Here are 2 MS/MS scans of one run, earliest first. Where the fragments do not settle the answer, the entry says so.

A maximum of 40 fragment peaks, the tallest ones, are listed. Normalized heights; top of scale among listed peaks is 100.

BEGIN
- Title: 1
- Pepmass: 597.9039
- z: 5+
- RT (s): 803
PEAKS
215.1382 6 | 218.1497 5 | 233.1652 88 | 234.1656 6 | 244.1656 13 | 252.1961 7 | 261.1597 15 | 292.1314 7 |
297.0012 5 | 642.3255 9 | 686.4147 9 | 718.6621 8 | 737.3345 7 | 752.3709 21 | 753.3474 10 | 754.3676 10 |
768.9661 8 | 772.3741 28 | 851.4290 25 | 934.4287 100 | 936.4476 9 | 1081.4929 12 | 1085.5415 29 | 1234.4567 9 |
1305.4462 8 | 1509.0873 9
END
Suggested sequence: IDYYLHHSLM[Oxidation]LVTALNPHVGYENAAK
Conf.: 0.60
Other possibilities: none
Identified fragments: 218.1497 [y2], 752.3709 [y7], 851.4290 [y8], 1085.5415 [y10]

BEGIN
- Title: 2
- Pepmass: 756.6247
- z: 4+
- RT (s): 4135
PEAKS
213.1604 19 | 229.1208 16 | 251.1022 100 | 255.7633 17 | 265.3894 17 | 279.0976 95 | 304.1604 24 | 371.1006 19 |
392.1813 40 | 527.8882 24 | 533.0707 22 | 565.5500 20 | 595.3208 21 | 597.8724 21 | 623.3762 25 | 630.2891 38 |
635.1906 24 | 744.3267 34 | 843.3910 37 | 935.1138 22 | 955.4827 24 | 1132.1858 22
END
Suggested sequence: DYLVVATTRPETLFGDSALMVNPNDER
Conf.: 0.30
Other possibilities: DYLVVATTRPETLFGDSAIMVNPNDER (prob. 0.30)
Identified fragments for the first candidate: 304.1604 [y2], 630.2891 [y5], 744.3267 [y6], 843.3910 [y7], 279.0976 [b2], 392.1813 [b3], 251.1022 [a2], 213.1604 [int LV]

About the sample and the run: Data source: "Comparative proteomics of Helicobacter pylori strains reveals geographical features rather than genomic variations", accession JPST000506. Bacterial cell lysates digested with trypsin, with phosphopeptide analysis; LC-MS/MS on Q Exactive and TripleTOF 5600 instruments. Conditions of this sample: organism: Helicobacter pylori. Peptides were generated by digestion with trypsin.